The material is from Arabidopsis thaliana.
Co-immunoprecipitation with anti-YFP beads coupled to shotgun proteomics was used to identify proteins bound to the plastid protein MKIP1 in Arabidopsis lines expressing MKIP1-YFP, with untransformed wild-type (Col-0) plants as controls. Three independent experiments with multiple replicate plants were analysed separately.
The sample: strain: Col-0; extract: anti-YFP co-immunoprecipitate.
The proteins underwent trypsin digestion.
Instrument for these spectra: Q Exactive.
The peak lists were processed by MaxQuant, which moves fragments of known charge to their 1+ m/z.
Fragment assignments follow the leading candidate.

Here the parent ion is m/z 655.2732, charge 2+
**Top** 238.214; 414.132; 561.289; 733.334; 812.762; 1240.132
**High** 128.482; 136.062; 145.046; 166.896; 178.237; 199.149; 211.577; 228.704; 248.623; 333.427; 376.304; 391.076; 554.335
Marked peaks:
- y5, 561.29
- y7 +GD, 733.33
Likeliest peptide: ESGSTDGDSPTEK
P(correct): 60%
Also possible: another sequence or form [40%]
Precursor neutral mass: 1308.532 Da